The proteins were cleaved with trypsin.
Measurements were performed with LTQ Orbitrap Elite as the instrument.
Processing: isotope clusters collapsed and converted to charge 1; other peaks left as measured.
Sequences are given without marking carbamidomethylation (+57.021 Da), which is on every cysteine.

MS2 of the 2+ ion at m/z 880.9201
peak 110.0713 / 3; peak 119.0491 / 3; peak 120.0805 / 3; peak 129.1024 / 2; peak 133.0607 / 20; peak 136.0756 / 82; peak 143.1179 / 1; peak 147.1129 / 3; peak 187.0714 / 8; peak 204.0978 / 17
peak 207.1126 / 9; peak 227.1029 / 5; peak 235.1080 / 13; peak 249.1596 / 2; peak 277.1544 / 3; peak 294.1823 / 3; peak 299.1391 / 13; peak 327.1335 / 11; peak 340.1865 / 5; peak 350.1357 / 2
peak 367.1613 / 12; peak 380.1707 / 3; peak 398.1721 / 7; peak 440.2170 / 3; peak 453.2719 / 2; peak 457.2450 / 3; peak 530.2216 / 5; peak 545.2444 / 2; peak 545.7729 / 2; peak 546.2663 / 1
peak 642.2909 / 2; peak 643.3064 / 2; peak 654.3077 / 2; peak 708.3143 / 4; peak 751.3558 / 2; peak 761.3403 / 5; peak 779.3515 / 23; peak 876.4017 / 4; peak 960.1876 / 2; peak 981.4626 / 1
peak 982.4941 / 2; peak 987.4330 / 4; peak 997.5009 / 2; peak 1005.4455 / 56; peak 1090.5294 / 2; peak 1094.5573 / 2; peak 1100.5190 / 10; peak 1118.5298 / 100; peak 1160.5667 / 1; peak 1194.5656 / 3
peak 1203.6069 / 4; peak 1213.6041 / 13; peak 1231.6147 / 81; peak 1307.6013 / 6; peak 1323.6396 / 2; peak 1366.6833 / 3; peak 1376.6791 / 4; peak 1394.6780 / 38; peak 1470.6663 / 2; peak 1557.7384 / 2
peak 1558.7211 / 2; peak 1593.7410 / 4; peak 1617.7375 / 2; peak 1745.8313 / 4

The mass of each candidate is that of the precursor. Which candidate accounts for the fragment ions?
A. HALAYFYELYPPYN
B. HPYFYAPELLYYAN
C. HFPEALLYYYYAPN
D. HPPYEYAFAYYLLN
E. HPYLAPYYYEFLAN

B, sequence HPYFYAPELLYYAN. Count the b and y ions that match: 1 for A, 14 for B, 1 for C, 2 for D and 3 for E.

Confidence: 0.99
Matched peaks: y1 133.0607, y2 204.0978, y3 367.1613, y4 530.2216, y5 643.3064, y8 982.4941, b5 708.3143, b6 779.3515, b7 876.4017, b8 1005.4455, b9 1118.5298, b10 1231.6147, b11 1394.6780, b12 1557.7384, y2-NH3 187.0714, y3-NH3 350.1357, b3-H2O 380.1707, b6-H2O 761.3403, b8-H2O 987.4330, b9-H2O 1100.5190, b10-H2O 1213.6041, b11-H2O 1376.6791, a6 751.3558, a9 1090.5294, a11 1366.6833, YA-CO internal 207.1126, PE internal 227.1029, YA internal 235.1080, LY-CO internal 249.1596, LY internal 277.1544, YY-CO internal 299.1391, YY internal 327.1335, PEL internal 340.1865, YYA internal 398.1721, LYY internal 440.2170, PELL internal 453.2719, PYFYA internal 642.2909, imm H 110.0713, imm F 120.0805, imm Y 136.0756